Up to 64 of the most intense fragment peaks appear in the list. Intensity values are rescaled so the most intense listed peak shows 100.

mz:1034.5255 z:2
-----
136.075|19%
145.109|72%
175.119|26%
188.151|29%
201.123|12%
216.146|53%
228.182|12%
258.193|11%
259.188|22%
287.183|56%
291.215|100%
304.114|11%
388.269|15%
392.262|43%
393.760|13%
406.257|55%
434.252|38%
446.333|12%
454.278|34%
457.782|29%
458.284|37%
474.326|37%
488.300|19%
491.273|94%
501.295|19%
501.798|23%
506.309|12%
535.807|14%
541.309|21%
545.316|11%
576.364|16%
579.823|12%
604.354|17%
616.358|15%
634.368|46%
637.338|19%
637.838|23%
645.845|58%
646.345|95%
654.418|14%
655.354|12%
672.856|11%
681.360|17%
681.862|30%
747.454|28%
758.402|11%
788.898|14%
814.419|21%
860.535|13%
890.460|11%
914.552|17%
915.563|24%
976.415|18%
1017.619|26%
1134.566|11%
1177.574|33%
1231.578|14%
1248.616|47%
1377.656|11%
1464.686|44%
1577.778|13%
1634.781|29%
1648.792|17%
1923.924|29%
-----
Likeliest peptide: unidentified

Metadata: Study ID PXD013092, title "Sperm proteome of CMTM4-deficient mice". Origin (species): Mus musculus. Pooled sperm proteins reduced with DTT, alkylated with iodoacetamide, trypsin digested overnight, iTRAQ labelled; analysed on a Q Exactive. Conditions of this sample: material: sperm; itraq mix: Cmtm4 knockout and wild type. Digestion of the proteins employed trypsin. Measurements were performed with Q Exactive as the instrument.